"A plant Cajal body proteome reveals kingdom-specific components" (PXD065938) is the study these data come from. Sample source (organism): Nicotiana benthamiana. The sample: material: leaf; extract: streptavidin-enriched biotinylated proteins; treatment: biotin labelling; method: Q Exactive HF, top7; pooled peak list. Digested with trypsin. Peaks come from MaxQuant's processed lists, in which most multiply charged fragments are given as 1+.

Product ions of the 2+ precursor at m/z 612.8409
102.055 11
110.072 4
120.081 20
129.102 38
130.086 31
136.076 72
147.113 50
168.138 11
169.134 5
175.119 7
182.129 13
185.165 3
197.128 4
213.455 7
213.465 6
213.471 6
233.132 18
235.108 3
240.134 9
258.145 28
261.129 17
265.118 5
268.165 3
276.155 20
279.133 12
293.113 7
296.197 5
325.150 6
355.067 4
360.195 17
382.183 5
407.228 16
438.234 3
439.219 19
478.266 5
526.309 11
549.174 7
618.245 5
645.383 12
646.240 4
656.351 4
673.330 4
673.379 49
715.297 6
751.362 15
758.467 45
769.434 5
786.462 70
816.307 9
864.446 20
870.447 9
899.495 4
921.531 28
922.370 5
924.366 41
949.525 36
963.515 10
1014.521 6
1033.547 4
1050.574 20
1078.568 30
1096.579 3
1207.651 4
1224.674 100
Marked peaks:
ion	m/z
y1 +K	147.113
y2 +E	276.155
y3 +Y	439.219
b5	526.309
b6 +F	673.379
b7 +I	786.462
b8 +Y	949.525
b9 +E	1078.568
y1-H2O	129.102
y1-NH3	130.086
y2-H2O	258.145
b6-NH3	656.351
b7-NH3	769.434
a6	645.383
a7	758.467
a8	921.531
a9	1050.574
prec	1224.674
int YE-CO	265.118
int YE	293.113
immonium E	102.055
immonium F	120.081
immonium Y	136.076
Suggested sequence: RQALGFIYEK [99%]
Modifications: none
Calculated mass: 1223.6663 Da
Share of listed intensity explained: 67%
Bond coverage: 5 of 9
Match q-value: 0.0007
Observed mass: 1223.667 Da